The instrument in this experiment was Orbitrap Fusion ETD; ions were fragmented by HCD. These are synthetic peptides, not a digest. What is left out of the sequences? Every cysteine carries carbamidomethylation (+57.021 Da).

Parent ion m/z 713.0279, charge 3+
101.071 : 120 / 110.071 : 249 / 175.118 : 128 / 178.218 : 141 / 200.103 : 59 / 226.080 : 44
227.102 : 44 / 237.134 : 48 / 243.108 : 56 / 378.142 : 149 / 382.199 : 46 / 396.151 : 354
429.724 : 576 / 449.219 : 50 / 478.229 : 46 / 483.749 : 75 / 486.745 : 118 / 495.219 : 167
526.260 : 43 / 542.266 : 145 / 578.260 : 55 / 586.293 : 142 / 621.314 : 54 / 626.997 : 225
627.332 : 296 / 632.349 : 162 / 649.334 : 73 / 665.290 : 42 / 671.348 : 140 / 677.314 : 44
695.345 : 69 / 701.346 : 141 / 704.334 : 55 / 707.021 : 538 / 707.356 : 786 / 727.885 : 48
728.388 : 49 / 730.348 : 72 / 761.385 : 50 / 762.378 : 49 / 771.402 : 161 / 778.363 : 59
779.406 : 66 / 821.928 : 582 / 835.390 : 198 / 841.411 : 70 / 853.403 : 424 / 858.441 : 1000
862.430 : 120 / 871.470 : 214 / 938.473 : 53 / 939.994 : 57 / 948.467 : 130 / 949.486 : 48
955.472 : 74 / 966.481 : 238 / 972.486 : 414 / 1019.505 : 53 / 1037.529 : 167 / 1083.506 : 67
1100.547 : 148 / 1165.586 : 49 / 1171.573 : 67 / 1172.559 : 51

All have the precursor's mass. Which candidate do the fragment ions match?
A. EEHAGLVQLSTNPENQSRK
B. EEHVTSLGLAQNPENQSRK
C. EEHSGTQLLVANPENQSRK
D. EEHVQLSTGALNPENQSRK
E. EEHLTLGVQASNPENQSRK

Answer: B
b and y ions matched to peaks: 11 for A, 22 for B, 10 for C, 13 for D and 10 for E.

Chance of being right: 99%
Marked peaks: 101.07 Q immonium; 110.07 H immonium; 200.10 int. AQ; 227.10 int. PE; 237.13 int. HV; 243.11 int. QN; 378.14 b3-H2O; 396.15 b3; 429.72 y7++; 478.23 y8-NH3++; 483.75 b9++; 486.75 y8++; 495.22 b4; 542.27 y9-NH3++; 578.26 b5-H2O; 586.29 y10++; 627.00 y17+++; 627.33 y17+++ isotope; 632.35 y5; 665.29 b6-H2O; 671.35 y12++; 707.02 prec-H2O+++; 707.36 prec-NH3+++; 727.89 y13++; 728.39 y13++ isotope; 761.39 y6; 762.38 y6 isotope; 771.40 y14++; 778.36 b7-H2O; 821.93 y15++; 835.39 b8-H2O; 841.41 y7-NH3; 853.40 b8; 858.44 y7; 871.47 y16++; 939.99 y17++; 948.47 b9-H2O; 955.47 y8-NH3; 966.48 b9; 972.49 y8; 1019.51 b10-H2O; 1037.53 b10; 1083.51 y9-NH3; 1100.55 y9; 1165.59 b11; 1171.57 y10; 1172.56 y10 isotope